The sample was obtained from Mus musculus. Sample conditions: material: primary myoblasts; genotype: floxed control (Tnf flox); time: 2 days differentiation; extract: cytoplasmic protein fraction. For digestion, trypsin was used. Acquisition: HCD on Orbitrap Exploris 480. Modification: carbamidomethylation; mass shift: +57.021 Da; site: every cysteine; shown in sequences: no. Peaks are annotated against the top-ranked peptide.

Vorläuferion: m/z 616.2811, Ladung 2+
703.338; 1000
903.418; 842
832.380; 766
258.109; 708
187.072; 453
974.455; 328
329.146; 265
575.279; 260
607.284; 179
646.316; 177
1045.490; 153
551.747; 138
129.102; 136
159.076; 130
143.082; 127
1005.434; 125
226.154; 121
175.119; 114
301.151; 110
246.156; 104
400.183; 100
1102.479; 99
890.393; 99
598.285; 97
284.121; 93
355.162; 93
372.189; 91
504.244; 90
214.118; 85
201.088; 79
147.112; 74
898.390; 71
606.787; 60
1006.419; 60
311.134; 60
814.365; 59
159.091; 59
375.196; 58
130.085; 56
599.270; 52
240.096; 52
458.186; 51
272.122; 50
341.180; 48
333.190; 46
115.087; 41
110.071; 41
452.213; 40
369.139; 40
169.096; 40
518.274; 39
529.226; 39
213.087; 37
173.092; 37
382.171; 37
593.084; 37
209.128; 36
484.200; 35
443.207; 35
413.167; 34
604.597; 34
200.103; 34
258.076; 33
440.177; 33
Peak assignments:
115.087 → int(AA-CO)
143.082 → int(AA)
159.076 → a2
173.092 → int(EA-CO)
175.119 → y1
187.072 → b2
200.103 → int(GAA)
201.088 → int(EA)
214.118 → int(AAA)
240.096 → b3-H2O
246.156 → y2
258.109 → b3
272.122 → int(EAA)
301.151 → a4
311.134 → b4-H2O
329.146 → b4
372.189 → a5
375.196 → y3
382.171 → b5-H2O
400.183 → b5
443.207 → y9-H2O^2+
452.213 → y9^2+
504.244 → y4
529.226 → b6
575.279 → y5
646.316 → y6
703.338 → y7
814.365 → y8-H2O
832.380 → y8
903.418 → y9
974.455 → y10
1045.490 → y11
Likeliest peptide: GEAAAEGAAEEAR
ID confidence: firm
Alternative assignments: nothing close
Precursor error: -0.0 ppm; Share of listed intensity explained: 75%; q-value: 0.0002; Taxon: Mus musculus; Neutral mass: 1230.548 Da; Order taken from the database: G1-E2